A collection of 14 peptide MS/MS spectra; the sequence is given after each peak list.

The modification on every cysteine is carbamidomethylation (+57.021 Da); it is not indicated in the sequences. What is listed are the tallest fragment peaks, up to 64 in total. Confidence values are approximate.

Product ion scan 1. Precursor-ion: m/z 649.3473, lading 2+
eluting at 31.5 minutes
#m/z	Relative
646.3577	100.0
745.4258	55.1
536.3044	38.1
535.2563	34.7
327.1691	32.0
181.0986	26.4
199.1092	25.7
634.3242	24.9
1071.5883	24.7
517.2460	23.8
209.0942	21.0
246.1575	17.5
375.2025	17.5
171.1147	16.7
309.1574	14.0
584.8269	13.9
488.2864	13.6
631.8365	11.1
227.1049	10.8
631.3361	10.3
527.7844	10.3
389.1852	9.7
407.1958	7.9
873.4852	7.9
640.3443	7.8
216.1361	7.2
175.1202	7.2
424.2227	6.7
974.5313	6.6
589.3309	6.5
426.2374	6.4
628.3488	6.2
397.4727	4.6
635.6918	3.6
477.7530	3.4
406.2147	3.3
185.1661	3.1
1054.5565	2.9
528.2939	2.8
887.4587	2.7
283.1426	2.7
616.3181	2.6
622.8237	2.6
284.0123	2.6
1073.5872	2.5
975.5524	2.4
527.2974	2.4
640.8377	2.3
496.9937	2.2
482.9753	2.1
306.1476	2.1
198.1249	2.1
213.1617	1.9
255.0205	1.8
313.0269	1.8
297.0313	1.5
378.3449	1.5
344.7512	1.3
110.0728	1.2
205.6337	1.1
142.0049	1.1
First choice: EPPTQVGTLEAR (prob. 99%)
Fragment matches:
mz,ion
646.3577,y6+
745.4258,y7+
535.2563,b5-H2O+
327.1691,int. PTQ
199.1092,a2+
634.3242,b6-H2O+
1071.5883,y10+
209.0942,b2-H2O+
246.1575,y2+
375.2025,y3+
309.1574,int. PTQ-H2O
584.8269,y11++
488.2864,y4+
227.1049,b2+
527.7844,y10-NH3++
407.1958,b4-H2O+
873.4852,y8+
640.3443,precursor-H2O++
175.1202,y1+
424.2227,int. PPTQ
974.5313,y9+
589.3309,y5+
426.2374,int. PTQV
628.3488,y6-H2O+
1054.5565,y10-NH3+
527.2974,y10-H2O++
640.8377,precursor-NH3++
306.1476,b3-H2O+

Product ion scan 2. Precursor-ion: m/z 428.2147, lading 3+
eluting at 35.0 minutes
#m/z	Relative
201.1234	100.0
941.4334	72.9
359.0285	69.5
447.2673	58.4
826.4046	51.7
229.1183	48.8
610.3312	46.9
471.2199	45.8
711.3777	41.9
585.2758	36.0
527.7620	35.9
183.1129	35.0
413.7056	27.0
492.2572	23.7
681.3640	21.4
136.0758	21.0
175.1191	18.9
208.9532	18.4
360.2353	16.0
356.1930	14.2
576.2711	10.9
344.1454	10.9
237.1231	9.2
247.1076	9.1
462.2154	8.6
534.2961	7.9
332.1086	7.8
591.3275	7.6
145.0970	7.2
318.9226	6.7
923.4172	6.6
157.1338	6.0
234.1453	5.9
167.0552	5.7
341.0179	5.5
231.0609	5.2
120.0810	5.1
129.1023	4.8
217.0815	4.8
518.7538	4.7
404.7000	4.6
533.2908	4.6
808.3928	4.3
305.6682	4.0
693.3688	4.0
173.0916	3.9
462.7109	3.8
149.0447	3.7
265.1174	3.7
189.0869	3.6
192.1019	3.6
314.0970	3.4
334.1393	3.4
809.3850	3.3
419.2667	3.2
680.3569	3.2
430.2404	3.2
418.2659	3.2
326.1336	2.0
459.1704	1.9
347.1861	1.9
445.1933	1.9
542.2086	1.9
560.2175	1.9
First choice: LDLN[Deamidated]DTYSGKR (prob. 99%)
Fragment matches:
mz,ion
201.1234,a2+
941.4334,y8+
447.2673,y4+
826.4046,y7+
229.1183,b2+
610.3312,y5+
471.2199,y8++
711.3777,y6+
585.2758,y10++
527.7620,y9++
413.7056,y7++
136.0758,imm(Y)
175.1191,y1+
360.2353,y3+
356.1930,y6++
576.2711,y10-H2O++
344.1454,int. DLN[Deamidated]
237.1231,int. TY-CO
247.1076,int. TY-H2O
462.2154,y8-H2O++
332.1086,int. N[Deamidated]DT
231.0609,int. N[Deamidated]D
217.0815,int. DT
518.7538,y9-H2O++
404.7000,y7-H2O++
808.3928,y7-H2O+
305.6682,y5++
693.3688,y6-H2O+
462.7109,y8-NH3++
265.1174,int. TY
189.0869,int. DT-CO
314.0970,int. N[Deamidated]DT-H2O
809.3850,y7-NH3+
430.2404,y4-NH3+
459.1704,int. DLN[Deamidated]D
347.1861,y6-H2O++
445.1933,int. LN[Deamidated]DT

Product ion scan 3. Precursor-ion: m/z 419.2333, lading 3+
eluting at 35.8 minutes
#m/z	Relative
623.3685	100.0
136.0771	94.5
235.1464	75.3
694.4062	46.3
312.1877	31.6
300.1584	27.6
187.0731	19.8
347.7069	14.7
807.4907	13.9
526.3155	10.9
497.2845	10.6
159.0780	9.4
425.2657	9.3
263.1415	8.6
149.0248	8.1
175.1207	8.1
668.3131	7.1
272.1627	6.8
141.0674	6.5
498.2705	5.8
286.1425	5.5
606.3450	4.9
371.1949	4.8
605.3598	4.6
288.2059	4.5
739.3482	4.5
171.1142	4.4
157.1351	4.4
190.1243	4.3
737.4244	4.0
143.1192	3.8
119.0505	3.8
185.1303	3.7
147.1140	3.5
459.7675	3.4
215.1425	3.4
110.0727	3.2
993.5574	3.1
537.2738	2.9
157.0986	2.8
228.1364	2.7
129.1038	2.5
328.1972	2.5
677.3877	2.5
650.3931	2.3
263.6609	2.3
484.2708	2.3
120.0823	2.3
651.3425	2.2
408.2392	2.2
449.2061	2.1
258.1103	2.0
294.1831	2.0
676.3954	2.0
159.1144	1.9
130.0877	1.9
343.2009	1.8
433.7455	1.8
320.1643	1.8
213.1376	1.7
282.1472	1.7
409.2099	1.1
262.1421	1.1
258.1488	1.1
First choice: YVGEIAPTHLR (prob. 99%)
Fragment matches:
mz,ion
623.3685,y5+
136.0771,imm(Y)
235.1464,a2+
694.4062,y6+
312.1877,y5++
300.1584,int. GEI
187.0731,int. GE
347.7069,y6++
807.4907,y7+
526.3155,y4+
497.2845,y9++
159.0780,int. GE-CO
425.2657,y3+
263.1415,b2+
175.1207,y1+
286.1425,int. VGE
606.3450,y5-NH3+
371.1949,int. GEIA
605.3598,y5-H2O+
288.2059,y2+
157.1351,int. IA-CO
185.1303,int. IA
459.7675,y8-H2O++
110.0727,imm(H)
993.5574,y9+
157.0986,int. VG
129.1038,int. VG-CO
263.6609,y4++
408.2392,y3-NH3+
449.2061,b4+
676.3954,y6-H2O+
320.1643,b3+
213.1376,y3++
282.1472,int. GEI-H2O

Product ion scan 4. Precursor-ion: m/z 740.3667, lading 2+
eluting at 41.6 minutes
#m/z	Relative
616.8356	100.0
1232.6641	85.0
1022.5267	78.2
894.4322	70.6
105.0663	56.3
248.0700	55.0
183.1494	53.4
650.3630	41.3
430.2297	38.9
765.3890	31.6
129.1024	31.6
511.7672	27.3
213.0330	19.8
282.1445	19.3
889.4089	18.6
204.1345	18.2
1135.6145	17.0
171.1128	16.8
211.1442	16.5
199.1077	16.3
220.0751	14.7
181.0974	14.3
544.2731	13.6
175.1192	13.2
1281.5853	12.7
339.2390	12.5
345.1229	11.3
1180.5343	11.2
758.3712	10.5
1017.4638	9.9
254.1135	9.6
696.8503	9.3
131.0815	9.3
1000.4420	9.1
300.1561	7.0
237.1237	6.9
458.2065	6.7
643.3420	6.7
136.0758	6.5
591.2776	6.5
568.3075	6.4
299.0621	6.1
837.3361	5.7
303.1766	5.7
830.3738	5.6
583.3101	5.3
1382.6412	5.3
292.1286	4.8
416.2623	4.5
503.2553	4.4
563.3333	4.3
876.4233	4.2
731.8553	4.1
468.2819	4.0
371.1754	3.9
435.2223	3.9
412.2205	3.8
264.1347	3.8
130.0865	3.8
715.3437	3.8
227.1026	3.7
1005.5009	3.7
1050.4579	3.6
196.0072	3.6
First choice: SCPIKEDSFLQR (prob. 99%)
Fragment matches:
mz,ion
616.8356,y10++
1232.6641,y10+
1022.5267,y8+
894.4322,y7+
248.0700,b2+
183.1494,int. PI-CO
650.3630,y5+
765.3890,y6+
511.7672,y8++
1135.6145,y9+
211.1442,int. PI
220.0751,a2+
175.1192,y1+
339.2390,int. PIK
345.1229,b3+
696.8503,y11++
458.2065,b4+
568.3075,y9++
303.1766,y2+
830.3738,b7+
583.3101,int. PIKED
416.2623,y3+
503.2553,y8-NH3++
563.3333,y4+
876.4233,y7-H2O+
731.8553,precursor-NH3++
468.2819,int. PIKE
371.1754,int. CPI
715.3437,b6+
1005.5009,y8-NH3+

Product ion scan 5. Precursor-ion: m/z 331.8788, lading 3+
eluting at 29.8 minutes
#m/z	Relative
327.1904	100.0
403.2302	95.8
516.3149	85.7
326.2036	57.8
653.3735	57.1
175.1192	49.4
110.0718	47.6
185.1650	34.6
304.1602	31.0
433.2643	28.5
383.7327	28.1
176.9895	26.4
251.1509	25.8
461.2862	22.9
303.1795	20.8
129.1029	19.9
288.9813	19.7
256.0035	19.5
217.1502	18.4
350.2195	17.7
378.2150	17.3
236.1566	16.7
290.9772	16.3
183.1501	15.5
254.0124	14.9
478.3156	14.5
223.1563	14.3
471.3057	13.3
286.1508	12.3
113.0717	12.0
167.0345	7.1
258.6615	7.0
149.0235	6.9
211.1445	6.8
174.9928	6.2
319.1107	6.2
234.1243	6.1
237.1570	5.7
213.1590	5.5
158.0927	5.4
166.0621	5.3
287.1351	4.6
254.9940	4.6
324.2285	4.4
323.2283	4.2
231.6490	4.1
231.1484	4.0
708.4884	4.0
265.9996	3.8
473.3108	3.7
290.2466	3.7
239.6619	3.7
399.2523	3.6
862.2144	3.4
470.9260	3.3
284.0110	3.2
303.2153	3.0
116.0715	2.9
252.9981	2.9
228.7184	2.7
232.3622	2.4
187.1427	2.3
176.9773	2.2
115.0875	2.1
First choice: KVIHLVER (prob. 99%)
Fragment matches:
mz,ion
327.1904,y5++
403.2302,y3+
516.3149,y4+
326.2036,precursor-NH3+++
653.3735,y5+
175.1192,y1+
110.0718,imm(H)
185.1650,int. VI-CO
304.1602,y2+
433.2643,y7++
383.7327,y6++
251.1509,int. IH
461.2862,b4-NH3+
350.2195,int. VIH
478.3156,b4+
223.1563,int. IH-CO
286.1508,y2-H2O+
258.6615,y4++
211.1445,b2-NH3+
213.1590,int. VI
158.0927,y1-NH3+
287.1351,y2-NH3+
324.2285,b3-NH3+
231.1484,b4-NH3++
239.6619,b4++

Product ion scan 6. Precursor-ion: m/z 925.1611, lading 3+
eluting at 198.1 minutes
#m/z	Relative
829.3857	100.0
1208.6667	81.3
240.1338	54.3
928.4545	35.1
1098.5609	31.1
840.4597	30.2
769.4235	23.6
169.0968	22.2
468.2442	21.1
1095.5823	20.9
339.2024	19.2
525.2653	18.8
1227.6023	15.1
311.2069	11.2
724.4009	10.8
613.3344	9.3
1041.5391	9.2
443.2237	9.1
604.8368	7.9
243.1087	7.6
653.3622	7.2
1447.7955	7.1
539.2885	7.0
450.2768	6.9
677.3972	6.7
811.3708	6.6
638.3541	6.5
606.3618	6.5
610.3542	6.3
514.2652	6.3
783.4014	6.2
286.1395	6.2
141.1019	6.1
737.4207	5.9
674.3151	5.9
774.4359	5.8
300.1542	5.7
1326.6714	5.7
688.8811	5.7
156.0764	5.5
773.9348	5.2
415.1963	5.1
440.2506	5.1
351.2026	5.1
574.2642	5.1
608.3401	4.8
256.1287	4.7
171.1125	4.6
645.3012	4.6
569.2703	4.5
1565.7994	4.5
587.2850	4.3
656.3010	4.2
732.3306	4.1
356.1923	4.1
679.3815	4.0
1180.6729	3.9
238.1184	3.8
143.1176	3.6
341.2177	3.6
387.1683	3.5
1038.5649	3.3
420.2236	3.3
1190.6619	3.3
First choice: YPPGVVGVAPTGIPAAVEGIVPSAMSLSH (prob. 99%)
Fragment matches:
mz,ion
829.3857,y8+
1208.6667,b13+
240.1338,int. PAA
928.4545,y9+
1098.5609,y11+
840.4597,b9+
769.4235,b8+
169.0968,int. AP
468.2442,int. PAAVE
1095.5823,b12+
339.2024,int. GIPA
525.2653,int. PAAVEG
1227.6023,y12+
613.3344,b6+
1041.5391,y10+
443.2237,y4+
243.1087,y2+
1447.7955,b16+
811.3708,y8-H2O+
514.2652,b5+
783.4014,y16++
286.1395,int. VEG
141.1019,int. AP-CO
300.1542,int. AVE
1326.6714,y13+
156.0764,y1+
415.1963,b4+
351.2026,int. PPGV
574.2642,y5+
256.1287,int. PTG
171.1125,int. VA
645.3012,y6+
1565.7994,y16+
587.2850,int. PSAMSL
732.3306,y7+
356.1923,y3+
1180.6729,a13+
238.1184,int. PTG-H2O
143.1176,int. VA-CO
387.1683,int. PSAM
1038.5649,b11+
1190.6619,b13-H2O+

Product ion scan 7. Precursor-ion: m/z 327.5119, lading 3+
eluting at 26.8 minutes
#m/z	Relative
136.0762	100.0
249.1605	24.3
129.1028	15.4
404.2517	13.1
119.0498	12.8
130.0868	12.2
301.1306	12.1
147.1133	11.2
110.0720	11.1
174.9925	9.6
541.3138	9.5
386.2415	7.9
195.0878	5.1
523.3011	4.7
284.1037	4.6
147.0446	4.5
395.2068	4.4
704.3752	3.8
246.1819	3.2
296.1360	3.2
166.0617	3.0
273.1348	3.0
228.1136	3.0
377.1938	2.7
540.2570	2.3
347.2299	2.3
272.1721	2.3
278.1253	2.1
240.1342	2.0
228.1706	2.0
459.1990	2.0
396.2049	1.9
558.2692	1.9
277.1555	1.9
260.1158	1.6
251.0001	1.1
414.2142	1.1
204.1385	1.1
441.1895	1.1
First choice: YIYHGTVK (prob. 99%)
Fragment matches:
mz,ion
136.0762,imm(Y)
249.1605,a2+
129.1028,y1-H2O+
404.2517,y4+
130.0868,y1-NH3+
301.1306,int. YH
147.1133,y1+
110.0720,imm(H)
541.3138,y5+
386.2415,y4-H2O+
195.0878,int. HG
523.3011,y5-H2O+
395.2068,int. HGTV
704.3752,y6+
246.1819,y2+
296.1360,int. HGT
273.1348,int. YH-CO
347.2299,y3+
278.1253,int. HGT-H2O
228.1706,y2-H2O+
459.1990,int. YHGT
277.1555,b2+
414.2142,int. IYH

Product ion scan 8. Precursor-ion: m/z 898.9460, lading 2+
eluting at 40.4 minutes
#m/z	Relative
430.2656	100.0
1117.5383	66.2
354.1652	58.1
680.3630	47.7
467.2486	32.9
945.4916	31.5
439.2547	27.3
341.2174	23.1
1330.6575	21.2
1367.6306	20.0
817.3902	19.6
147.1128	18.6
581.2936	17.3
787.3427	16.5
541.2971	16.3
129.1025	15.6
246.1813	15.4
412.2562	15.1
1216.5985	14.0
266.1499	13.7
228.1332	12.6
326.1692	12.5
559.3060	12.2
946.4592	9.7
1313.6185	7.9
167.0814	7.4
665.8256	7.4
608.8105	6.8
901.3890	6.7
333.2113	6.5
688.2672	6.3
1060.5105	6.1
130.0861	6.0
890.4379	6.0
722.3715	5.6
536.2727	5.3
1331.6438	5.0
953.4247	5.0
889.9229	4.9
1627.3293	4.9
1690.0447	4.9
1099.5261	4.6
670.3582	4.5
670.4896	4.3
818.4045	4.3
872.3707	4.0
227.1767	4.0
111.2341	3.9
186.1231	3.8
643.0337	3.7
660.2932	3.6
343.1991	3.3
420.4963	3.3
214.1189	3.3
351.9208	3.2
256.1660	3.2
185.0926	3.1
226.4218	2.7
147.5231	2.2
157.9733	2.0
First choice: [Gln->pyro-Glu]-QELLNVGDKEEEPSVK (prob. 99%)
Fragment matches:
mz,ion
430.2656,y4+
1117.5383,y10+
354.1652,b3+
680.3630,b6+
467.2486,b4+
945.4916,y8+
439.2547,a4+
341.2174,int. LLN
1330.6575,y12+
1367.6306,b12+
817.3902,y7+
147.1128,y1+
581.2936,b5+
541.2971,y5-H2O+
129.1025,y1-H2O+
246.1813,y2+
412.2562,y4-H2O+
1216.5985,y11+
228.1332,int. LN
326.1692,a3+
559.3060,y5+
1313.6185,y12-NH3+
167.0814,int. PS-H2O
665.8256,y12++
608.8105,y11++
333.2113,y3+
1060.5105,y9+
130.0861,y1-NH3+
890.4379,precursor-NH3++
722.3715,y13++
1099.5261,y10-H2O+
227.1767,int. LL
186.1231,int. NV-CO
214.1189,int. NV
185.0926,int. PS

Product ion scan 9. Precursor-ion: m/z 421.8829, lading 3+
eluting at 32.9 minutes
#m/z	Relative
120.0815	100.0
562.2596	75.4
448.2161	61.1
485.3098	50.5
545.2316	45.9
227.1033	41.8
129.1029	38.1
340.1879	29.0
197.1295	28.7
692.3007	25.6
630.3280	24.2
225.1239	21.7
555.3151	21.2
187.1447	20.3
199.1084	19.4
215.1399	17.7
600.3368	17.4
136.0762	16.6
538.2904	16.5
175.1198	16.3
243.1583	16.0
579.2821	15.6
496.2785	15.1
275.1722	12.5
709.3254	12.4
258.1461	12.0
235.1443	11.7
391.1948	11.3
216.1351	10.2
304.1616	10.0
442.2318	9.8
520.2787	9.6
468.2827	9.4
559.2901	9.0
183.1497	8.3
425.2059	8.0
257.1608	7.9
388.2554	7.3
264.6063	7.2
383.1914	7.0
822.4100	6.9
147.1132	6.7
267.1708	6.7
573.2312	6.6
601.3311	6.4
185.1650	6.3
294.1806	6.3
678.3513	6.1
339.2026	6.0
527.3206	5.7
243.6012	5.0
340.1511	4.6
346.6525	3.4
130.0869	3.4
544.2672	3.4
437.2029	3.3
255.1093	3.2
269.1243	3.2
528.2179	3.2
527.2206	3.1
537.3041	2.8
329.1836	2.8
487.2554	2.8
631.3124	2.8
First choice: SKPELFNGSER (prob. 98%)
Fragment matches:
mz,ion
120.0815,imm(F)
562.2596,y5+
448.2161,y4+
545.2316,y5-NH3+
227.1033,int. PE
340.1879,int. PEL
692.3007,y6-NH3+
555.3151,b5+
199.1084,b2-NH3+
538.2904,b5-NH3+
175.1198,y1+
709.3254,y6+
391.1948,y3+
216.1351,b2+
304.1616,y2+
442.2318,b4+
468.2827,int. KPEL
425.2059,b4-NH3+
822.4100,y7+
527.3206,a5+
346.6525,y6-NH3++
537.3041,b5-H2O+
487.2554,int. PELF

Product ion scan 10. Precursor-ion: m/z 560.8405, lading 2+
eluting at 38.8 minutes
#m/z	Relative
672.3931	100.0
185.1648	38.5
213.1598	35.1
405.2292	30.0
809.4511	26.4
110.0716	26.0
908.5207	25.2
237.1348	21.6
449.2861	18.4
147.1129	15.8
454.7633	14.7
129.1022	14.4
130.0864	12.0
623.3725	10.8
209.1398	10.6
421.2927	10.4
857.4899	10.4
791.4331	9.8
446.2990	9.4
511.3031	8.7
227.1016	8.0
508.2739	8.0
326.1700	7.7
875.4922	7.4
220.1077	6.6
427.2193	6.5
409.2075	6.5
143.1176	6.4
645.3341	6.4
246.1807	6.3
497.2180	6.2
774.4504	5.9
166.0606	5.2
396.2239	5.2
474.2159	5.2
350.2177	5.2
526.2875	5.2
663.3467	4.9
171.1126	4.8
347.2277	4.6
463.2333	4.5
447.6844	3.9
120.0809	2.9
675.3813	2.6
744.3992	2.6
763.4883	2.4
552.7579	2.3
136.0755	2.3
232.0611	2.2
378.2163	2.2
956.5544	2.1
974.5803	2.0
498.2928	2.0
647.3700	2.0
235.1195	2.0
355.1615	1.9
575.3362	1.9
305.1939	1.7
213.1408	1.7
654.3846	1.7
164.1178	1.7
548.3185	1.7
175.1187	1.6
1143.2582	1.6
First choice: VIVHPEVTVK (prob. 99%)
Fragment matches:
mz,ion
672.3931,y6+
185.1648,a2+
213.1598,b2+
405.2292,y7++
809.4511,y7+
110.0716,imm(H)
908.5207,y8+
237.1348,int. VH
449.2861,b4+
147.1129,y1+
454.7633,y8++
129.1022,y1-H2O+
130.0864,y1-NH3+
209.1398,int. VH-CO
421.2927,a4+
857.4899,b8-H2O+
791.4331,y7-H2O+
446.2990,y4+
511.3031,y9++
227.1016,int. PE
326.1700,int. PEV
875.4922,b8+
427.2193,int. PEVT
246.1807,y2+
774.4504,b7+
396.2239,y7-H2O++
350.2177,int. IVH
526.2875,int. PEVTV
347.2277,y3+
463.2333,int. VHPE
675.3813,b6+
956.5544,b9-H2O+
235.1195,int. HP
575.3362,y5+
654.3846,y6-H2O+

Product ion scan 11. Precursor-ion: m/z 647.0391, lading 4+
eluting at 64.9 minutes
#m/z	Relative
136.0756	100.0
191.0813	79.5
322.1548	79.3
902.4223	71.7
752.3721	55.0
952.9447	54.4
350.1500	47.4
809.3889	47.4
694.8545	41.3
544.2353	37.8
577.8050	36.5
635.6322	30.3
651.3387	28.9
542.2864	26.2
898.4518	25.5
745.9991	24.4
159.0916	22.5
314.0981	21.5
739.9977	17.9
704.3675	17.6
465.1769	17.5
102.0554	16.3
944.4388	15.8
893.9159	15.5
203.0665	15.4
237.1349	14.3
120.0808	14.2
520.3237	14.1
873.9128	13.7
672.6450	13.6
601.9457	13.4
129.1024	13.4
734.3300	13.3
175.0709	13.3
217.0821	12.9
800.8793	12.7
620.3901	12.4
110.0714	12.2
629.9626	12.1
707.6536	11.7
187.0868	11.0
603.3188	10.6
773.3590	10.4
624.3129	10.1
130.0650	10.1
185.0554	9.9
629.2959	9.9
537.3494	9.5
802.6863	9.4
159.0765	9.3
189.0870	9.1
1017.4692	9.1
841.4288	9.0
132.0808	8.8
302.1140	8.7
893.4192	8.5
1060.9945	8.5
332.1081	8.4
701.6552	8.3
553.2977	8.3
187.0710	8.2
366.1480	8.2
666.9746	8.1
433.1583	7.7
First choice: YWDSETGENDSFAGKGHTNQVSR (prob. 99%)
Fragment matches:
mz,ion
136.0756,imm(Y)
322.1548,a2+
902.4223,y17++
752.3721,y14++
952.9447,y18++
350.1500,b2+
809.3889,y15++
694.8545,y13++
577.8050,y11++
635.6322,y18+++
651.3387,y12++
542.2864,y10++
898.4518,y8+
745.9991,y21+++
159.0916,imm(W)
314.0981,int. DSE-H2O
704.3675,y6+
465.1769,b3+
102.0554,imm(E)
944.4388,y18-NH3++
893.9159,y17-NH3++
203.0665,int. DS
120.0808,imm(F)
873.9128,y16++
601.9457,y17+++
175.0709,int. DS-CO
217.0821,int. SE
800.8793,y15-NH3++
110.0714,imm(H)
707.6536,y20+++
603.3188,y5+
185.0554,int. DS-H2O
159.0765,int. TG
189.0870,int. SE-CO
1017.4692,y19++
841.4288,y7+
302.1140,int. WD
893.4192,y17-H2O++
332.1081,int. DSE
187.0710,int. GE
433.1583,int. DSET

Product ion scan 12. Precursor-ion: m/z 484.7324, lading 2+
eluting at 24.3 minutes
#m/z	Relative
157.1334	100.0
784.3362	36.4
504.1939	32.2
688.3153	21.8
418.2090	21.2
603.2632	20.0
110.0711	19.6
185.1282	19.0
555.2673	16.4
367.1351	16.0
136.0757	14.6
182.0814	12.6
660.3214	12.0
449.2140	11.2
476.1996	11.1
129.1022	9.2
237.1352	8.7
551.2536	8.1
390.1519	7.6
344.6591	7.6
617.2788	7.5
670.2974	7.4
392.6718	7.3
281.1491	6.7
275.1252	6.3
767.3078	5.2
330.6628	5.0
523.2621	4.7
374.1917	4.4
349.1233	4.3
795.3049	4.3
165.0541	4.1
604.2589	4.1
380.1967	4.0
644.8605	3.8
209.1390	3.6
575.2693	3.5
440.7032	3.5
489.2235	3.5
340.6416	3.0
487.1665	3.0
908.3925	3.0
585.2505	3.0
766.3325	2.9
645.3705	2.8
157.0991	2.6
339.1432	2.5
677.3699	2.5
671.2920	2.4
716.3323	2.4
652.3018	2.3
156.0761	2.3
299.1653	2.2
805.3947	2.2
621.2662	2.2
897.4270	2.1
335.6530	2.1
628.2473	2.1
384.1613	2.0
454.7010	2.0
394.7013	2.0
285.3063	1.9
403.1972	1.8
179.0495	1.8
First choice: ALNDHHVY (prob. 99%)
Fragment matches:
mz,ion
157.1334,a2+
784.3362,y6+
504.1939,int. NDHH
688.3153,b6+
418.2090,y3+
110.0711,imm(H)
185.1282,b2+
555.2673,y4+
367.1351,int. NDH
136.0757,imm(Y)
182.0814,y1+
660.3214,a6+
449.2140,y7++
237.1352,int. HV
551.2536,b5+
390.1519,int. DHH
344.6591,b6++
670.2974,y5+
392.6718,y6++
281.1491,y2+
275.1252,int. HH
767.3078,y6-NH3+
523.2621,a5+
374.1917,int. HHV
209.1390,int. HV-CO
440.7032,y7-NH3++
489.2235,int. DHHV
766.3325,y6-H2O+
671.2920,b6-NH3+
897.4270,y7+
335.6530,y5++
384.1613,y6-NH3++

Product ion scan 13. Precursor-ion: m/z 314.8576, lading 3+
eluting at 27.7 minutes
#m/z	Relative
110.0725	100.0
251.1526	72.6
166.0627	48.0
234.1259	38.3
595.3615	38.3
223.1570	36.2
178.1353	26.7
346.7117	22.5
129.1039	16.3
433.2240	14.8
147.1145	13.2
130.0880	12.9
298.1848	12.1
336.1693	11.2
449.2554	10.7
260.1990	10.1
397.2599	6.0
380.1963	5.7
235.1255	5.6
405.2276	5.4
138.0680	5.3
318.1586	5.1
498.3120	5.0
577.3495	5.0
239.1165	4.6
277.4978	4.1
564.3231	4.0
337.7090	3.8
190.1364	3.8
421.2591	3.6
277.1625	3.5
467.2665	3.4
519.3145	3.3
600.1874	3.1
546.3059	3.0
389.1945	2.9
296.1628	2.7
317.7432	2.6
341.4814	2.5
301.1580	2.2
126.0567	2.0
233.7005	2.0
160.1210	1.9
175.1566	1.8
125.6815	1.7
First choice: LHPPTHLK (prob. 99%)
Fragment matches:
mz,ion
110.0725,imm(H)
251.1526,b2+
595.3615,y5+
223.1570,a2+
346.7117,y6++
129.1039,y1-H2O+
433.2240,int. HPPT
147.1145,y1+
130.0880,y1-NH3+
298.1848,y5++
336.1693,int. PTH
449.2554,int. PTHL
260.1990,y2+
397.2599,y3+
318.1586,int. PTH-H2O
498.3120,y4+
577.3495,y5-H2O+
239.1165,int. TH
337.7090,y6-H2O++
277.1625,y7+++
546.3059,b5+
296.1628,int. PPT

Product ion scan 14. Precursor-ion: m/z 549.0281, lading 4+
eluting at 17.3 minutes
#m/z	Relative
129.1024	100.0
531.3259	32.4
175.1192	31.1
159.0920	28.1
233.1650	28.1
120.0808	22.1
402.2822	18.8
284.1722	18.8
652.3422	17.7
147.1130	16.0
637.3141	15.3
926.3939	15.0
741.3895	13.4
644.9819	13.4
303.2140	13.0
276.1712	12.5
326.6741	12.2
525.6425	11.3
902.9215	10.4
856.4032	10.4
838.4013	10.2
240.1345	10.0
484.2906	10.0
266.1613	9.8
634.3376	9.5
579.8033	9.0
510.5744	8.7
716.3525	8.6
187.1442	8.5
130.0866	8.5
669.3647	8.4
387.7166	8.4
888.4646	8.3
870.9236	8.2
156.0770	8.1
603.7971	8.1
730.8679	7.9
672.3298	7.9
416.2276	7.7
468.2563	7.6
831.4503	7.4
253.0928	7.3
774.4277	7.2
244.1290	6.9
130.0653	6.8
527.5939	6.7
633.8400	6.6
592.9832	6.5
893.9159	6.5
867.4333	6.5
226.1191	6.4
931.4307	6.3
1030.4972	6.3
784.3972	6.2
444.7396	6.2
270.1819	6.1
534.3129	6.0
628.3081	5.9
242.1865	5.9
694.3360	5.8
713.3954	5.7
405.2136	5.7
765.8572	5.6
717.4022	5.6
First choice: LFKESESVDKVM[Oxidation]DQKEHK (prob. 99%)
Fragment matches:
mz,ion
129.1024,y1-H2O+
233.1650,a2+
120.0808,imm(F)
284.1722,y2+
652.3422,y5-NH3+
147.1130,y1+
637.3141,y10++
644.9819,y16+++
326.6741,y5-NH3++
902.9215,y15++
838.4013,y14++
266.1613,y2-H2O+
579.8033,y9++
130.0866,y1-NH3+
669.3647,y5+
870.9236,y15-CH4SO++
893.9159,y15-H2O++
867.4333,y7-CH4SO+
931.4307,y7+
1030.4972,y8+
784.3972,y6+
628.3081,y10-H2O++
405.2136,int. FKE

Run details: Organism: Homo sapiens. Ion dissociation was performed by HCD.